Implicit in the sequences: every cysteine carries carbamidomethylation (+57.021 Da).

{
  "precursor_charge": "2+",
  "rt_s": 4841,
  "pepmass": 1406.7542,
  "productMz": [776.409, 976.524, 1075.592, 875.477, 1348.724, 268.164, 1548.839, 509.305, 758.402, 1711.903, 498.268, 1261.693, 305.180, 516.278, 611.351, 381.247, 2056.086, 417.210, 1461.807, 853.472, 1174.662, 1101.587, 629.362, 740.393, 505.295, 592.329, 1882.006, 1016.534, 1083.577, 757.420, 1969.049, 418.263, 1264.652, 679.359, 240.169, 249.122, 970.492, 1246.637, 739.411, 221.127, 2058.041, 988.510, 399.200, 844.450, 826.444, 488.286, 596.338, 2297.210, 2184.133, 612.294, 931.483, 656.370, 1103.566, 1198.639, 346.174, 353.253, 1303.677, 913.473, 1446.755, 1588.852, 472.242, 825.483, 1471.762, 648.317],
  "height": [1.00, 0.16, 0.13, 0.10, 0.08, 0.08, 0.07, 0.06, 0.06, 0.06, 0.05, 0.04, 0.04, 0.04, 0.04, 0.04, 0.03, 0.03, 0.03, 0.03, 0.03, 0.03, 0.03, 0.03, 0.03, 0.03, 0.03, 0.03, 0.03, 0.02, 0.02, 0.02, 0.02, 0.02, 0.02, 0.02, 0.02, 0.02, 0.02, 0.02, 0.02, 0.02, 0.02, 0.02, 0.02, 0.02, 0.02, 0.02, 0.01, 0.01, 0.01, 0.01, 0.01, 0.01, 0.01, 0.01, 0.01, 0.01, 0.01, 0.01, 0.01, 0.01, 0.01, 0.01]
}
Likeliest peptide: TFPAVLQSSGLYSLSSVVTVPSSSLGTK, 99%
Modifications: none | Elemental formula: C126H206N30O42 | Calculated mass: 2811.4906 Da | Precursor mass error: +1.2 ppm | Explained intensity: 93% | Protein match: Immunoglobulin heavy constant gamma 4 (IGHG4, P01861) | Protein positions: 52-79 | Precursor neutral mass: 2811.494 Da
Annotation:
y3 305.180
y4 418.263
y5 505.295
y6 592.329
y7 679.359
y8 776.409
y9 875.477
y10 976.524
y11 1075.592
y12 1174.662
y13 1261.693
y14 1348.724
y15 1461.807
y16 1548.839
y17 1711.903
y19 1882.006
y20 1969.049
y21 2056.086
y22 2184.133
y23 2297.210
y24^2 1198.639
b2 249.122
b3 346.174
b4 417.210
b5 516.278
b6 629.362
b7 757.420
b8 844.450
b9 931.483
b10 988.510
b11 1101.587
b12 1264.652
y8-H2O 758.402
b4-H2O 399.200
b5-H2O 498.268
b6-H2O 611.351
b7-H2O 739.411
b7-NH3 740.393
b8-H2O 826.444
b9-H2O 913.473
b10-H2O 970.492
b11-H2O 1083.577
b12-H2O 1246.637
b14-H2O 1446.755
a2 221.127
a5 488.286
int PAV 268.164
int PAVL 381.247
int PAVLQ 509.305
int PAVLQS 596.338

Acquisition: Organism: Homo sapiens. The sample: material: serum antibodies; extract: desmoglein affinity-purified (bound) fraction; method: LC-MS/MS, Q Exactive Plus. Fragmented by HCD.